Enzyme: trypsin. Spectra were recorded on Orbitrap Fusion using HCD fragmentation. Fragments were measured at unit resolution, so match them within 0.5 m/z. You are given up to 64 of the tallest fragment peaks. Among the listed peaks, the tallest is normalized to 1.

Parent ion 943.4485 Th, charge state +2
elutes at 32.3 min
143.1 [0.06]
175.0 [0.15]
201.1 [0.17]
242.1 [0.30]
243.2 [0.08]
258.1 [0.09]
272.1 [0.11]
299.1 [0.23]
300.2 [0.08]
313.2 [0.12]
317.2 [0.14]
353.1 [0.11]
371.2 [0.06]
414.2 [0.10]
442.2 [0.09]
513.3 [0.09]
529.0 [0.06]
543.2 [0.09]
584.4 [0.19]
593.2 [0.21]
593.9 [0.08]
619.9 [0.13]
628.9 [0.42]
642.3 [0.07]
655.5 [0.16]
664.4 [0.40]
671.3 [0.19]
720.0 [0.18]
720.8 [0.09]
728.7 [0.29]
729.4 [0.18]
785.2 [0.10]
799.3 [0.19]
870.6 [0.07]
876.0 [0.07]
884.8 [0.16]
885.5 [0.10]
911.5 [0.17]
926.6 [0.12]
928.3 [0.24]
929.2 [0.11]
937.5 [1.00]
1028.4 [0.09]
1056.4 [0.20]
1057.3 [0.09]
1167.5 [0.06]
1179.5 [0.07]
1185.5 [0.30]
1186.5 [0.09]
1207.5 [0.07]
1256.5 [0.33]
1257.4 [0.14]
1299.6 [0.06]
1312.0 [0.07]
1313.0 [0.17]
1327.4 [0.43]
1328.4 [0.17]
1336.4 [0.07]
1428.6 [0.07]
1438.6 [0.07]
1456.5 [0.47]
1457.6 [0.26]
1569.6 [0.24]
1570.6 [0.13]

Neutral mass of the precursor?
1884.882 Da, found by subtracting 1.00728 from the m/z and multiplying the difference by 2.

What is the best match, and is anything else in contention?
- ERQEQQEQEAAELQAV, 99%

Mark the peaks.
y3 at 317.2, b3 at 414.2, b4 at 543.2, b5 at 671.3, b6 at 799.3, b7 at 928.3, b8 at 1056.4, b9 at 1185.5, b9 2+ at 593.2, b10 at 1256.5, b10 2+ at 628.9, b11 at 1327.4, b11 2+ at 664.4, b12 at 1456.5, b12 2+ at 728.7, b13 at 1569.6, b13 2+ at 785.2, b15 2+ at 884.8, y3-H2O at 299.1, b9-H2O at 1167.5, b12-H2O at 1438.6, b15-H2O 2+ at 876.0, a2 at 258.1, a11 at 1299.6, a12 at 1428.6, b7 iso1 at 929.2, b8 iso1 at 1057.3, b9 iso1 at 1186.5, b10 iso1 at 1257.4, b11 iso1 at 1328.4, b12 iso1 at 1457.6, b13 iso1 at 1570.6

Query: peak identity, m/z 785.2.
Assignment for m/z 785.2: b13 2+, i.e. the first 13 residues (ERQEQQEQEAAEL), charge 2+.

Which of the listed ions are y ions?
y3.

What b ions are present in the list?
b3, b4, b5, b6, b7, b8, b9, b10, b11, b12, b13 and b15.

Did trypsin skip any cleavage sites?
The sequence shows 1: after R2.